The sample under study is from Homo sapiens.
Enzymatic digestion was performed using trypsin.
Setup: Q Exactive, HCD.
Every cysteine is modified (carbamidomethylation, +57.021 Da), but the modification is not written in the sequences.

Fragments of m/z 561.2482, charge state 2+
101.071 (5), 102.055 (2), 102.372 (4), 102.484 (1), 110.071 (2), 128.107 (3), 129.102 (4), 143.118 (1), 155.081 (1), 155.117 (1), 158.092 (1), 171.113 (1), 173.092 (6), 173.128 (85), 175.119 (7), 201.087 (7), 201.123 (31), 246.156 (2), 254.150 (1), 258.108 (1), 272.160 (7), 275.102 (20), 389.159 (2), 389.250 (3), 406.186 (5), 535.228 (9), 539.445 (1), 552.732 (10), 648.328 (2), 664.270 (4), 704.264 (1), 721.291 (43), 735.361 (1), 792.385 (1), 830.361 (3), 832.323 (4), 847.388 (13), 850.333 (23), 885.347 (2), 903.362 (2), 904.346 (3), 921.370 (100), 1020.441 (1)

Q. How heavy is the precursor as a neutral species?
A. 1120.482 Da, where the mass equals 2 times (m/z − 1.00728).

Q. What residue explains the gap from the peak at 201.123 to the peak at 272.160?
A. Observed difference: 71.037. Matching residue: alanine (A). Residue mass: 71.037.

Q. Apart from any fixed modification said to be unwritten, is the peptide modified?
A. No modifications to list.

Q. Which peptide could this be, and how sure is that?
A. TVAEGEECAR
Conf.: very strong
Other candidates: none

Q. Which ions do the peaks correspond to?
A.
102.055	imm(E)
143.118	internal-VA-CO
158.092	y_1-NH3
171.113	internal-VA
173.092	internal-AE-CO
173.128	a_2
175.119	y_1
201.087	internal-AE
201.123	b_2
246.156	y_2
254.150	b_3-H2O
258.108	internal-AEG
272.160	b_3
389.159	y_3-NH3
406.186	y_3
535.228	y_4
552.732	precursor-NH3 2+
664.270	y_5
704.264	y_6-NH3
721.291	y_6
832.323	y_7-H2O
850.333	y_7
903.362	y_8-H2O
904.346	y_8-NH3
921.370	y_8
1020.441	y_9

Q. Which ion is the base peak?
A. That peak, m/z 921.370, is y_8: the last 8 residues (AEGEECAR), charge 1+.

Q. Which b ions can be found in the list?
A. b2 and b3.

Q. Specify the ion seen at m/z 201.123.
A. m/z 201.123: b_2, the first 2 residues (TV), charge 1+.

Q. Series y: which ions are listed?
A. y1, y2, y3, y4, y5, y6, y7, y8 and y9.